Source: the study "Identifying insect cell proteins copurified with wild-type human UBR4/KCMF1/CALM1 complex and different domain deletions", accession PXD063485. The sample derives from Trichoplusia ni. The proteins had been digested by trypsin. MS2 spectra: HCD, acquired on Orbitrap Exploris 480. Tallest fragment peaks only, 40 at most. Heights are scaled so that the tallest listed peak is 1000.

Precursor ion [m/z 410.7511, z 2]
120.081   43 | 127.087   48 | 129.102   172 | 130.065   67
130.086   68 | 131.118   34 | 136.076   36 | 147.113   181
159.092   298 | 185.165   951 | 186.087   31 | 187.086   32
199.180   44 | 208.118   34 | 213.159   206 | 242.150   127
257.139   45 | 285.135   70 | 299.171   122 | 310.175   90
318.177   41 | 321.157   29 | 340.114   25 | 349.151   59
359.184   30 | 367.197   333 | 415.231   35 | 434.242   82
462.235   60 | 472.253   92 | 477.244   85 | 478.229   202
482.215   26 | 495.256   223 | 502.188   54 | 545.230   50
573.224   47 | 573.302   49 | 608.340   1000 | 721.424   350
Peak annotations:
mz,ion
147.113,y1
310.175,y2
367.197,y3
495.256,y4
608.340,y5
721.424,y6
213.159,b2
129.102,y1-H2O
130.086,y1-NH3
477.244,y4-H2O
478.229,y4-NH3
185.165,a2
186.087,internal-QG
242.150,internal-IQ
299.171,internal-IQG
349.151,internal-QGY
462.235,internal-IQGY
136.076,Imm-Y
Interpretation: VIIQGYK [confident, 99%]
Modified residues: none
Chemical formula: C39H65N9O10
Monoisotopic mass: 819.4854 Da
Bond coverage: 6 of 6
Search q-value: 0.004
Protein match: Transforming acidic coiled-coil-containing protein 3-like (LOC113498927, A0A7E5W2Z6)
Residues: 221-227
Organism: Trichoplusia ni
Precursor neutral mass: 819.488 Da